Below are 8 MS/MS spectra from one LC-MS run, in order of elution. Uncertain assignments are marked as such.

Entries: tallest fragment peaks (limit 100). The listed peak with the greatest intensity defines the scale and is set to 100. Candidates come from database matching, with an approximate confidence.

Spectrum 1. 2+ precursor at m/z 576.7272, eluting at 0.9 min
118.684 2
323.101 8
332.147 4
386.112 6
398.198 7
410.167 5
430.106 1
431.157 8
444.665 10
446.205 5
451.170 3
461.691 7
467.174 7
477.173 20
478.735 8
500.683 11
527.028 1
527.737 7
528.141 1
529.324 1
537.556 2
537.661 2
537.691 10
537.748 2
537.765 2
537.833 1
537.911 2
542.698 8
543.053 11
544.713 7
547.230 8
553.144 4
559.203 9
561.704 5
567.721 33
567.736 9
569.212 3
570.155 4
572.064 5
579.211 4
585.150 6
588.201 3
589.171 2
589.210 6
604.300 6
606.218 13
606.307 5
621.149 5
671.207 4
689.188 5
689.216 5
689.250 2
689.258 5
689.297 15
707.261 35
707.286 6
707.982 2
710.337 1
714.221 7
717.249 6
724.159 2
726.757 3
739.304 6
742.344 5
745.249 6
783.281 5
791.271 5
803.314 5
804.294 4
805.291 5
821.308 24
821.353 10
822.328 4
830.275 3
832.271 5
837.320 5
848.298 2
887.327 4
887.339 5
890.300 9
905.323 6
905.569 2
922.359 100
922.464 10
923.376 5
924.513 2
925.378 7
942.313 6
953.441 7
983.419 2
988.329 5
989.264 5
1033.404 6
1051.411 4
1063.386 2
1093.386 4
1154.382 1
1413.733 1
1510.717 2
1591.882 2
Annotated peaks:
332.147	b3
477.173	y3
527.737	precursor-H3PO4^2
547.230	b5
567.721	precursor-H2O^2
588.201	y4-H2O
606.218	y4
689.258	y5-H2O
707.261	y5
804.294	y6-NH3
821.308	y6
905.323	y7-NH3
922.359	y7
988.329	b8-H2O
1033.404	y8-H2O
1051.411	y8
Proposed sequence: TETNTEY[+79.9663]SK (almost certain, 99%)
PTMs: phosphorylation on Y7
Mass error: +1.3 ppm
Measured neutral mass: 1151.440 Da

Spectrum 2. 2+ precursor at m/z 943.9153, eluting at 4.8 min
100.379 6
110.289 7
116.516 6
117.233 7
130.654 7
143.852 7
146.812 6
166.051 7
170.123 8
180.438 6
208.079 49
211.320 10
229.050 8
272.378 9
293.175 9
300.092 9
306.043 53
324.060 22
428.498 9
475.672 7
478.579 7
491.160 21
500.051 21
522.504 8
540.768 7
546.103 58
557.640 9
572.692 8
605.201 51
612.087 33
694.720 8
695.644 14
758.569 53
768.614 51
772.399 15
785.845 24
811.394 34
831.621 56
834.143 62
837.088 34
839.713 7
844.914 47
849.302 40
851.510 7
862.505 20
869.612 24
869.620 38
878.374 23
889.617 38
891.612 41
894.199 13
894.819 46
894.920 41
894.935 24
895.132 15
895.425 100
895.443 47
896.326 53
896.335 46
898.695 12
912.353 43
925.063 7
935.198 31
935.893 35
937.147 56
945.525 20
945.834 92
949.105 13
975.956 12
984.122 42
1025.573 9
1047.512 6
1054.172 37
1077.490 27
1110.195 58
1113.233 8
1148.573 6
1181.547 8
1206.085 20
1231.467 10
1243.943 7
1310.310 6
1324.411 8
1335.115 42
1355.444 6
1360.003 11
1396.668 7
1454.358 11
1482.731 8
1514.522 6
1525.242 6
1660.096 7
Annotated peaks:
491.160	b4
772.399	y6
894.920	precursor-H3PO4^2
1396.668	y12
Proposed sequence: S[+79.9663]VSHGSNHTQKPDEQR (about even, 50%); else SVS[+79.9663]HGSNHTQKPDEQR (less likely, 10%); else something else (about even, 40%)
The site of the modification is ambiguous.
Measured neutral mass: 1885.816 Da

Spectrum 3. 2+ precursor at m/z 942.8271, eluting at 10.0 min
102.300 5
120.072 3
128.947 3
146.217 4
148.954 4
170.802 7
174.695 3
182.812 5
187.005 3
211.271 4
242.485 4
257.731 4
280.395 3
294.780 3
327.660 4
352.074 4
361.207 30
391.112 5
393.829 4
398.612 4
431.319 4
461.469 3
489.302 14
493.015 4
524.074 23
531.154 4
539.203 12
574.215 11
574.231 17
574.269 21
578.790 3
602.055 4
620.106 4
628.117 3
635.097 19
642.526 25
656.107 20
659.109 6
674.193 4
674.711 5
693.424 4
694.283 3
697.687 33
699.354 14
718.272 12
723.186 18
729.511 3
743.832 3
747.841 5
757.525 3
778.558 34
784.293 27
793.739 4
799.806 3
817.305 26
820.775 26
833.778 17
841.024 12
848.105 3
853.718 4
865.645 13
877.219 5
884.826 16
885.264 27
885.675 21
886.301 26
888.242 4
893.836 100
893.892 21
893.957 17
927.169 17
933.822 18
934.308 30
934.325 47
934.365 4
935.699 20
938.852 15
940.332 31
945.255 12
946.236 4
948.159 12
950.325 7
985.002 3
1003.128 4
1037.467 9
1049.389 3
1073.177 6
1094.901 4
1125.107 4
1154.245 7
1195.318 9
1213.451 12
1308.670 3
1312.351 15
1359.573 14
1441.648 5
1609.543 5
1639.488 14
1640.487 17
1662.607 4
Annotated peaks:
361.207	y3
489.302	y4
574.215	b5
723.186	b6-H2O
820.775	b14-H3PO4^2
833.778	y13-NH3^2
893.836	precursor-H3PO4^2
933.822	precursor-H2O^2
934.308	precursor-NH3^2
1213.451	y10-H3PO4
1639.488	b13
1640.487	b13 M+1
Proposed sequence: NSQEDS[+79.9663]EDS[+79.9663]EDKDVK (highly likely, 85%); else something else (less likely, 15%)
PTMs: phosphorylation on S6 and phosphorylation on S9
Mass error: +2.6 ppm
Measured neutral mass: 1883.640 Da

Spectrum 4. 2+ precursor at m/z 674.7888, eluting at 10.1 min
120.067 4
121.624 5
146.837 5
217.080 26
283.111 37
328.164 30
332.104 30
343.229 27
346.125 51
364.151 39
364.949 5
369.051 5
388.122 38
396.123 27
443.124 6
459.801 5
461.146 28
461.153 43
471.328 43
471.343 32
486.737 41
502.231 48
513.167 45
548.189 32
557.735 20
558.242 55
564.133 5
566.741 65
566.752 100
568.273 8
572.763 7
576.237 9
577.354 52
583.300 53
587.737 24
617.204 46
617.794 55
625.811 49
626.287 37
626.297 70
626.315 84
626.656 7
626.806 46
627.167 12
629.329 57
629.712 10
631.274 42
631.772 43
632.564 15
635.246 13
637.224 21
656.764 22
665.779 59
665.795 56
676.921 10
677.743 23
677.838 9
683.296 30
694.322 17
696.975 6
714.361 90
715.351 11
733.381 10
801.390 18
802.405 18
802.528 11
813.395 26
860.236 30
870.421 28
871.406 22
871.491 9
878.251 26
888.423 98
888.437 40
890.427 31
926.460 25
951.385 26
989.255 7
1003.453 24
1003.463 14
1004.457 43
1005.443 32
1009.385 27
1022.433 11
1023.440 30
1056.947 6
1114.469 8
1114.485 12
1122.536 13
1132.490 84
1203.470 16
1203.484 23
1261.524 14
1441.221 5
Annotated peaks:
217.080	b2
343.229	y3
346.125	b3
461.153	b4
471.328	y4
502.231	y8^2
548.189	b5
558.242	y9-NH3^2
566.752	y9^2
617.204	b6-H2O
631.274	y10^2
631.772	y10^2 M+1
665.779	precursor-H2O^2
714.361	y5
801.390	y6
860.236	b7-H2O
870.421	y7-H2O
871.406	y7-NH3
878.251	b7
888.423	y7
1003.453	y8
1114.485	y9-H2O
1132.490	y9
1261.524	y10
Proposed sequence: SEEDSSY[+79.9663]KPVK (almost certain, 99%)
PTMs: phosphorylation on Y7
Mass error: +2.6 ppm
Measured neutral mass: 1347.563 Da

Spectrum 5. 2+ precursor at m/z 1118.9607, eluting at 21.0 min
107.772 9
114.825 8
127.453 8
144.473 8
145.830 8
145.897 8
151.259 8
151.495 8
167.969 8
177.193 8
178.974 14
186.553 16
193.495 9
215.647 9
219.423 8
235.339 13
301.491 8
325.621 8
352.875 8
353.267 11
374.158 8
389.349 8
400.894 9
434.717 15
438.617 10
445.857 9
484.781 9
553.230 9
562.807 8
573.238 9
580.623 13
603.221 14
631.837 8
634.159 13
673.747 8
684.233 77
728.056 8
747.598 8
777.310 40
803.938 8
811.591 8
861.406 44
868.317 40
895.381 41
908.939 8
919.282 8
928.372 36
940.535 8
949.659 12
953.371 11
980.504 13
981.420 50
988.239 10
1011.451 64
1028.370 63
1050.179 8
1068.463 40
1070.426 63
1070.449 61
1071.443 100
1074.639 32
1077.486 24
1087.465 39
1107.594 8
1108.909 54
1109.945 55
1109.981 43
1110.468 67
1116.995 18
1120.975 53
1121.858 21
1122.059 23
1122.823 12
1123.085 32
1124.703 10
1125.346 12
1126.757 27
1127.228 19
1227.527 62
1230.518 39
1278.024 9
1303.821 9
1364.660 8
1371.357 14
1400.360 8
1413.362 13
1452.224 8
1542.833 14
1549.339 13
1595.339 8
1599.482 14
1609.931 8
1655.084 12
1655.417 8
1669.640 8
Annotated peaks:
684.233	b7
868.317	b9
981.420	y9
1068.463	y10
1109.945	precursor-H2O^2
1110.468	precursor-NH3^2
Proposed sequence: TGGPAY[+79.9663]GPSSDVSTASETESEK (about even, 60%); else something else (about even, 40%)
Measured neutral mass: 2235.907 Da

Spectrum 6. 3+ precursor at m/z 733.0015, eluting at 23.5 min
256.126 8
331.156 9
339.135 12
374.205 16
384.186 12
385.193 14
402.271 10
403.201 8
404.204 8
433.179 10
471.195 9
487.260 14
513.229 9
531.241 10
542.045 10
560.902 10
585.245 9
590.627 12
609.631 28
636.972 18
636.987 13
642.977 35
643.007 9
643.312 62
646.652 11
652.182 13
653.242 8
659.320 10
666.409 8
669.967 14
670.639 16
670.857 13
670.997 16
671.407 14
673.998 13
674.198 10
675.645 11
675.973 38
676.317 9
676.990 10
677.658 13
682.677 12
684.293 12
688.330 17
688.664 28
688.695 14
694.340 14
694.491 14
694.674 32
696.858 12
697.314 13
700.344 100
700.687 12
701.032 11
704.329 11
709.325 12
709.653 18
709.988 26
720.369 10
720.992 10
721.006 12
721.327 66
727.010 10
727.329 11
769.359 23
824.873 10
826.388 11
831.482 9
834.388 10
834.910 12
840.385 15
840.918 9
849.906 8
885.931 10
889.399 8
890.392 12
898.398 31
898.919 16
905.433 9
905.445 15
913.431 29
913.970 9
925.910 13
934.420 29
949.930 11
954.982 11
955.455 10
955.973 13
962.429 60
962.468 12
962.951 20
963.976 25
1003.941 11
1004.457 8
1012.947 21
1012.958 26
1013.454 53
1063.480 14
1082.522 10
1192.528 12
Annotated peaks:
256.126	b3-H2O
331.156	b4
384.186	b5-H2O
487.260	y5-H3PO4
513.229	b6-H2O
531.241	b6
684.293	b13-H2O^2
700.344	precursor-H3PO4^3
709.325	y19^3
709.653	y19^3 M+1
709.988	y19^3 M+2
720.369	y13-H3PO4^2
727.010	precursor-H2O^3
727.329	precursor-NH3^3
769.359	y13^2
824.873	y14-H2O^2
889.399	y15-H2O^2
898.398	y15^2
913.431	y17-H3PO4^2
962.429	y17^2
963.976	y18-H3PO4^2
1003.941	y18-H2O^2
1004.457	y18-NH3^2
1012.958	y18^2
1013.454	y18^2 M+1
1063.480	y19^2
1192.528	y10
Proposed sequence: ATTGAEETLMHDQVKPS[+79.9663]SSK (about even, 40%); else ATTGAEETLMHDQVKPSSS[+79.9663]K (less likely, 25%); else ATTGAEETLMHDQVKPSS[+79.9663]SK (less likely, 25%)
The site of the modification is ambiguous.
Measured neutral mass: 2195.983 Da

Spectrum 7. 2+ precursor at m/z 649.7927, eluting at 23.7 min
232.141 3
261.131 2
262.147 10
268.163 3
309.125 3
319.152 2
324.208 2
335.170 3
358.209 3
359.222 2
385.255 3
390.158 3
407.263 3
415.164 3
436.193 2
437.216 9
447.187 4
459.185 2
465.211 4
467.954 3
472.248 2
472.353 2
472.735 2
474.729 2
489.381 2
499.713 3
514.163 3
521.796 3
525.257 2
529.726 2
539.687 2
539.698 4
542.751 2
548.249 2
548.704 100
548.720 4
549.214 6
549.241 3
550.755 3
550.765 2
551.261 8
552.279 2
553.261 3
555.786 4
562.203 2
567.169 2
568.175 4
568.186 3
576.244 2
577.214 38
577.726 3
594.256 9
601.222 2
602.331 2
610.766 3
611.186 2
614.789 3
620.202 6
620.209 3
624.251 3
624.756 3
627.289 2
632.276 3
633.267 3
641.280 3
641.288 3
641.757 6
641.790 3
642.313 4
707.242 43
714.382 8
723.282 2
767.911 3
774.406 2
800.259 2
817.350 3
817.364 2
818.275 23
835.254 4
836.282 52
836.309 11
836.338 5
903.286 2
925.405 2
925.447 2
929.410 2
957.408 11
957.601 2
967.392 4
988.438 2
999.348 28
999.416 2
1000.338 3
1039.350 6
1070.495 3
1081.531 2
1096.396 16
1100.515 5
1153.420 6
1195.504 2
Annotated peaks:
358.209	y3
472.248	y4
568.175	b4-NH3
641.280	precursor-NH3^2
714.382	y6
957.408	y7
1070.495	y8
Proposed sequence: NNIY[+79.9663]ELNPNK (highly likely, 90%)
PTMs: phosphorylation on Y4
Mass error: +0.4 ppm
Measured neutral mass: 1297.571 Da

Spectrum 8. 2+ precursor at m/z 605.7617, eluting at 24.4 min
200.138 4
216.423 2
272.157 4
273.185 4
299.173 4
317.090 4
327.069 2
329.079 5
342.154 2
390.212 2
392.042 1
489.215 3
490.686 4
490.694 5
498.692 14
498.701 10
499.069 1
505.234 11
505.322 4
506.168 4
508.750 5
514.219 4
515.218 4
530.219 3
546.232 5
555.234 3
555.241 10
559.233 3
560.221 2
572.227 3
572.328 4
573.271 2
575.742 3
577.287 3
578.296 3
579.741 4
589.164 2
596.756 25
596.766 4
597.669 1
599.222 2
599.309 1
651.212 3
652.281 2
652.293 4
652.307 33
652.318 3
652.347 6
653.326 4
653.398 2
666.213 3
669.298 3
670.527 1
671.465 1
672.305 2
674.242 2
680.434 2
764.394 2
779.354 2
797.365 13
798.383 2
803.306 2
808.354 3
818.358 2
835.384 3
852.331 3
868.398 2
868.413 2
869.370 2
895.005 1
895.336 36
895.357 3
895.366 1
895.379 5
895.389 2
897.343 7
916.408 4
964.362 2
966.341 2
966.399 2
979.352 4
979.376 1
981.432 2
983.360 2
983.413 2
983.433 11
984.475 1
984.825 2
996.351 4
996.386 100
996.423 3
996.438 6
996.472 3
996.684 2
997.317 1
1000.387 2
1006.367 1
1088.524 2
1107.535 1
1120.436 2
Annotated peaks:
390.212	y3
498.692	y7^2
505.234	y4
546.232	y8-H2O^2
555.234	y8^2
596.756	precursor-H2O^2
652.307	y5
803.306	b6-H2O
895.336	y6
979.352	y7-NH3
996.386	y7
Proposed sequence: TITY[+79.9663]FDSQR (almost certain, 99%)
PTMs: phosphorylation on Y4
Mass error: +1.8 ppm
Measured neutral mass: 1209.509 Da

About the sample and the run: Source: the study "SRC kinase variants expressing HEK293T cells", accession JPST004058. Derived from Homo sapiens. Sample details: strain: HEK293T; material: cell lysate; extract: TiO2 phosphopeptide enrichment. Digestion of the proteins employed trypsin.